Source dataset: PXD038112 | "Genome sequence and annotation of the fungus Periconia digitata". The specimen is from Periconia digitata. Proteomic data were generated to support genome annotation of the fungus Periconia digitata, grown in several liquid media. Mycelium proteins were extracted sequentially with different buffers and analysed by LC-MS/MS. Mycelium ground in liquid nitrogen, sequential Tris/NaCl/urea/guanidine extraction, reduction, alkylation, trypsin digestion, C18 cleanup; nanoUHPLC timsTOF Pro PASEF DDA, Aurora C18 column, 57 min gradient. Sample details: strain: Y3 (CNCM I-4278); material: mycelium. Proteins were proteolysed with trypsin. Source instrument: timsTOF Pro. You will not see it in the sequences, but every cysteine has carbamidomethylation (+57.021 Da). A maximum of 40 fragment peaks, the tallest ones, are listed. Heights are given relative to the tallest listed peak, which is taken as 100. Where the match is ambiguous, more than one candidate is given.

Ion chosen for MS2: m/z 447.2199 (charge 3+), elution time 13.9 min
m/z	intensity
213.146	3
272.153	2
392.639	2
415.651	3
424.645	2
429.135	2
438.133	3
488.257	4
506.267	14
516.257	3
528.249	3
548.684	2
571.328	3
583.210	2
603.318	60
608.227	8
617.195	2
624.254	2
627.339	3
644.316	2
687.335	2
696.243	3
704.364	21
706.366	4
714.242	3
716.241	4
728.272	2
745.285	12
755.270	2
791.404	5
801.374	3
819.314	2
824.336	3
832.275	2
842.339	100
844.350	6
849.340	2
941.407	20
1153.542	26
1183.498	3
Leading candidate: SVVLVPHCEGDK (90%)
Modified residues: only the fixed ones | Precursor mass error: -16.6 ppm | Matched intensity: 43% | Bond coverage: 4 of 11 | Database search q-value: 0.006 | Organism: Periconia digitata | Observed mass: 1338.638 Da
Explained peaks: y_5 608.227 | internal PHCEGD 696.243 | y_6-NH3 728.272 | y_6 745.285 | y_7-H2O 824.336 | y_7 842.339 | y_8 941.407